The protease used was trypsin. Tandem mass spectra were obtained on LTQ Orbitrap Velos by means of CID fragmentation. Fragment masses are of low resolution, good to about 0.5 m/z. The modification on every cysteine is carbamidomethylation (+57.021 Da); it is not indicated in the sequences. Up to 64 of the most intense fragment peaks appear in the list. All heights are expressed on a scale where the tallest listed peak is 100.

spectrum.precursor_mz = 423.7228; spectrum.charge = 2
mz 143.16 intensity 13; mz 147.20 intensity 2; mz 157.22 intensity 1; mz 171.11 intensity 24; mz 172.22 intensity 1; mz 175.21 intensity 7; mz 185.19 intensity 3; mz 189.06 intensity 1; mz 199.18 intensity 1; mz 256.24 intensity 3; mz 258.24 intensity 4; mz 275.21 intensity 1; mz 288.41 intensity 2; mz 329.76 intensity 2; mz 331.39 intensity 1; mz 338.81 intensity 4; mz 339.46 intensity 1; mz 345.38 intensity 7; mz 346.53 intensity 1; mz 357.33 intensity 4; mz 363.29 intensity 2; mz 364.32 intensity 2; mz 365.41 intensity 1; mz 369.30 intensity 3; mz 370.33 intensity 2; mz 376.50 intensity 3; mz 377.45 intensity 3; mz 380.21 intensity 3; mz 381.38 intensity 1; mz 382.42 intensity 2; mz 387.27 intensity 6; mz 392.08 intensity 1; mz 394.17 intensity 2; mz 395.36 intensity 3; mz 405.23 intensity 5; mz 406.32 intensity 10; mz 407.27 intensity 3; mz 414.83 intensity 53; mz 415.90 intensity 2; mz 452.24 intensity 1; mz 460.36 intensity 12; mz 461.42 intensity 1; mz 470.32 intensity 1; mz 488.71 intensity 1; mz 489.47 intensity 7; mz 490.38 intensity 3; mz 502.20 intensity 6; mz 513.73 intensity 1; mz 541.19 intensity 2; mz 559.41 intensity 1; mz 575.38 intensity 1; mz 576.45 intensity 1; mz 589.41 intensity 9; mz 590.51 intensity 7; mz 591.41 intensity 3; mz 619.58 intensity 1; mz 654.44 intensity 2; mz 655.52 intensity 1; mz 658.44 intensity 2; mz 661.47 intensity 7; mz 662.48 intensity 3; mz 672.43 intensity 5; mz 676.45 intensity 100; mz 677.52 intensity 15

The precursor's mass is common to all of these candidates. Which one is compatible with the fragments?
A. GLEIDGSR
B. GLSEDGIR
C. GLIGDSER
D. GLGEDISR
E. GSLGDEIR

B, i.e. GLSEDGIR. Number of matched b and y ions: 6 for A, 14 for B, 6 for C, 9 for D and 7 for E.

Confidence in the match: firm, 99%
Peak annotations:
  676.45 y6
  414.83 p-18(2+)
  171.11 b2
  677.52 y6 iso1
  143.16 a2
  460.36 y4
  589.41 y5
  175.21 y1
  345.38 y3
  387.27 b4
  672.43 b7
  258.24 b3
  338.81 y6(2+)
  369.30 b4-18
  395.36 y7(2+)
  654.44 b7-18
  288.41 y2
  461.42 y4 iso1
  655.52 b7-18 iso1